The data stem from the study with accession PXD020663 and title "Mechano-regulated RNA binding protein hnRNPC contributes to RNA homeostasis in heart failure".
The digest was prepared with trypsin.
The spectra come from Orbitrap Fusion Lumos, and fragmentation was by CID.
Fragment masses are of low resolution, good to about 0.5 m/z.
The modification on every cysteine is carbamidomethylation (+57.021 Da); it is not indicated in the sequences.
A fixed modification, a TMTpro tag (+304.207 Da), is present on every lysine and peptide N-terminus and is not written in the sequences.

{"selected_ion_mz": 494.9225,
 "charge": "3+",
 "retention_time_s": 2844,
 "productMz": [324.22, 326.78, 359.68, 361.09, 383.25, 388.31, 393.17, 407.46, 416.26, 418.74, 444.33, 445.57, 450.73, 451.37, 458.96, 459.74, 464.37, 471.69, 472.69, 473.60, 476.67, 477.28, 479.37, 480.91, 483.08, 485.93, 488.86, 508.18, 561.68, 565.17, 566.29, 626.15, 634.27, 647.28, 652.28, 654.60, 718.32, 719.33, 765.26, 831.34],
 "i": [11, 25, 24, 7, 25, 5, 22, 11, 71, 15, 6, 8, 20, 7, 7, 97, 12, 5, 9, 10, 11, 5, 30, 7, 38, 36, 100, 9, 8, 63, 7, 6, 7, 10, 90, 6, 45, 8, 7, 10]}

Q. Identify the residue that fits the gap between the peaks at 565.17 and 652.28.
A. They sit 87.11 apart, and that matches serine (S) (residue mass 87.03).

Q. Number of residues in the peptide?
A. Peptide length = 11 residues.

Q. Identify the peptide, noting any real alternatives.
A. NIDALSGM(+15.99)EGR
Match probability: 99%

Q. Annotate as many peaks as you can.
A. [(361.09, "y3"), (508.18, "y4"), (565.17, "y5"), (652.28, "y6"), (326.78, "y6++"), (765.26, "y7"), (383.25, "y7++"), (418.74, "y8++"), (476.67, "y9++"), (647.28, "b3"), (324.22, "b3++"), (718.32, "b4"), (359.68, "b4++"), (831.34, "b5"), (416.26, "b5++"), (459.74, "b6++"), (561.68, "b8++"), (626.15, "b9++"), (407.46, "b5-H2O++"), (450.73, "b6-H2O++"), (479.37, "b7-H2O++"), (566.29, "y5 M+1"), (719.33, "b4 M+1")]